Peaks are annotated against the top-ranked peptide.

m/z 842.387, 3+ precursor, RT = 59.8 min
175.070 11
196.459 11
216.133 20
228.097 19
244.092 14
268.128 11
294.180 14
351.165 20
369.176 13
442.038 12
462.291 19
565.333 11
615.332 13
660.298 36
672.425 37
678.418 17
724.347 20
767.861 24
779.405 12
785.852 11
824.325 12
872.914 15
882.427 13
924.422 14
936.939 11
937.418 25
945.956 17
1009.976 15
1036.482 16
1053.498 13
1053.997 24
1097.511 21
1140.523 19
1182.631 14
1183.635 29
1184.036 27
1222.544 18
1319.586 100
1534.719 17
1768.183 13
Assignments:
- 369.176: y7^2
- 937.418: y9
- 1036.482: y10
- 1222.544: y12
- 1319.586: y13
- 660.298: y13^2
- 724.347: y14^2
- 1534.719: y15
- 767.861: y15^2
- 1009.976: y19^2
- 1053.498: y20^2
- 1140.523: y22^2
- 1184.036: y23^2
- 872.914: y17-17^2
- 936.939: y18-17^2
- 228.097: b3-18
- 175.070: internal SS
- 216.133: internal SK
- 1053.997: y20^2 iso1
Top candidate: ASSSSSEQQVSKPGEVPCDICTGTK (high)
Mods: none
Molecular formula: C101H169N29O42S2
Monoisotopic mass: 2524.1421 Da
Share of listed intensity explained: 57%
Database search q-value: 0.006
Species: Sparus aurata
Stretches of unproven order: A1-S2, E7-V10, G14-E15, P17-C18, D19-K25

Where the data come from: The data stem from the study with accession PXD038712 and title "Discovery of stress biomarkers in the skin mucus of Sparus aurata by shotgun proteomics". The sample material stems from Sparus aurata. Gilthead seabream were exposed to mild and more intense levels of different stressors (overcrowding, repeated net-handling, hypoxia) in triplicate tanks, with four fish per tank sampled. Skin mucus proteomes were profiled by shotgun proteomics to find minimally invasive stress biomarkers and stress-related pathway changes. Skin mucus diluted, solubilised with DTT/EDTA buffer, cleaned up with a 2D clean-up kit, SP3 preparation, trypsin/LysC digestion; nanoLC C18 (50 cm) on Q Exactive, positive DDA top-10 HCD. Sample conditions: material: skin mucus; treatment: hypoxia. Enzyme: trypsin. The spectra were recorded on Q Exactive.